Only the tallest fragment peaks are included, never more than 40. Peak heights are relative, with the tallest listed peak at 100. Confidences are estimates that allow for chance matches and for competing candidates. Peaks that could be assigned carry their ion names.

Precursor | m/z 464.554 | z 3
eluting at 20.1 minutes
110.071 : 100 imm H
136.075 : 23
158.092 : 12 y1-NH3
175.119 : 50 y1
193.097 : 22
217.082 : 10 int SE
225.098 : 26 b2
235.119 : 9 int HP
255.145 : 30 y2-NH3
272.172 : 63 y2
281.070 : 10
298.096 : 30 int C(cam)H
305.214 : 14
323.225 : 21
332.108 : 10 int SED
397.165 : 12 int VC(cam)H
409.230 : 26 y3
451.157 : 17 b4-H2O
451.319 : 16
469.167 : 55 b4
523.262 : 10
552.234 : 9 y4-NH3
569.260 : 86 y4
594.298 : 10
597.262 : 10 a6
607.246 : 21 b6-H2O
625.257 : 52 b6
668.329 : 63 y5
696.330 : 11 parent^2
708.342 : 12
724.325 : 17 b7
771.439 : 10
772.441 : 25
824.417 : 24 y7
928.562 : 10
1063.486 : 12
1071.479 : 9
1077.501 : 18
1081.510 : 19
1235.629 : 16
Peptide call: HSEDVGVVC(cam)HPR
Posterior probability: 0.99
Chemical formula: C57H90N20O19S
Calculated monoisotopic mass: 1390.6412 Da
Matched intensity: 74%
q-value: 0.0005
Protein match: Lysyl oxidase homolog 4 (Loxl4, Q924C6)
Protein positions: 125-136
Organism: Mus musculus
Measured neutral mass: 1390.640 Da
Order taken from the database: H1-S2, E3-D4

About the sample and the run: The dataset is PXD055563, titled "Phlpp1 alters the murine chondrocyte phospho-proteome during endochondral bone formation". Source organism: Mus musculus. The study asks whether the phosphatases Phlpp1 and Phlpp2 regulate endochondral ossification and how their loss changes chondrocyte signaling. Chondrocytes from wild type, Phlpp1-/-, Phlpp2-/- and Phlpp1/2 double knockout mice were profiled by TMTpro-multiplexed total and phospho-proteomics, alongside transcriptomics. Experimental condition: material: chondrocytes; extract: total protein (unenriched); fraction: 11. Enzyme used for proteolysis: trypsin. Recorded on Orbitrap Fusion Lumos.